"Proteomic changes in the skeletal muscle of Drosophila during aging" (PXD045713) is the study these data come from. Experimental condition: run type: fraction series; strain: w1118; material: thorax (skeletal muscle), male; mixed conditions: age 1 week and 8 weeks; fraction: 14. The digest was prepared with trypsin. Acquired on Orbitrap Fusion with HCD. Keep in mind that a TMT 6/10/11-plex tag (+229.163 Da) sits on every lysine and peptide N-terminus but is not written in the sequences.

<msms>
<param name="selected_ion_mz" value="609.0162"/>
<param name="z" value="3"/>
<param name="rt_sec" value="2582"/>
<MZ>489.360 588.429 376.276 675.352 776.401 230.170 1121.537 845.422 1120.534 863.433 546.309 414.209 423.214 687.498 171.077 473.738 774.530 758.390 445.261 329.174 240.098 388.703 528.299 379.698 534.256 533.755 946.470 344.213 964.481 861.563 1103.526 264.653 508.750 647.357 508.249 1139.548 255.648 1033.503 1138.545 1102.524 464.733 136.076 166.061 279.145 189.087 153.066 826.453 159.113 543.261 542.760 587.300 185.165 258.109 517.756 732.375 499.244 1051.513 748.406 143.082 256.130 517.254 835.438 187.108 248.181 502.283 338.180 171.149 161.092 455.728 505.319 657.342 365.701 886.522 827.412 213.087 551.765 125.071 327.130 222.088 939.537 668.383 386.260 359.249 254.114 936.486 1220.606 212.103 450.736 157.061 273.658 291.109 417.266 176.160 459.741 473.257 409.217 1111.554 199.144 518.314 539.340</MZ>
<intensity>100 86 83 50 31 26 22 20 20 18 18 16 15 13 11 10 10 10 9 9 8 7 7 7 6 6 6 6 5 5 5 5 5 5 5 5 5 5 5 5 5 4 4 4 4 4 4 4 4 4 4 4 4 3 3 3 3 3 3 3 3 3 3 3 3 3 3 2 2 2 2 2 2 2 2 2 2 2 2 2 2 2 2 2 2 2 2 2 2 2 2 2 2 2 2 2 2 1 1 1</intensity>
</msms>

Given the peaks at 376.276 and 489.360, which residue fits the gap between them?
Observed difference: 113.084. Matching residue: leucine or isoleucine (L/I). Residue mass: 113.084.

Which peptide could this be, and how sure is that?
- NTTETSTSSVVIK: very high

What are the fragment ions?
489.36 y2, 588.43 y3, 376.28 y1, 675.35 b4, 776.40 b5, 230.17 whole tag, 1121.54 b9-H2O iso1, 845.42 b6-H2O, 1120.53 b9-H2O, 863.43 b6, 546.31 b3, 687.50 y4, 171.08 int TS-H2O, 774.53 y5, 758.39 b5-H2O, 445.26 b2, 528.30 b3-H2O, 946.47 b7-H2O, 344.21 b1, 964.48 b7, 861.56 y6, 647.36 a4, 1139.55 b9 iso1, 1033.50 b8-H2O, 1138.55 b9, 189.09 int TS, 159.11 int SV-CO, 1051.51 b8, 748.41 a5, 835.44 a6, 187.11 int SV, 171.15 int VV-CO, 161.09 int TS-CO, 657.34 b4-H2O, 359.25 y1-NH3, 936.49 a7, 417.27 a2, 199.14 int VV, 518.31 a3

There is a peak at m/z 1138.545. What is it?
m/z 1138.545 = b9; the first 9 residues (NTTETSTSS), charge 1+.

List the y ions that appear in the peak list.
y1, y2, y3, y4, y5 and y6.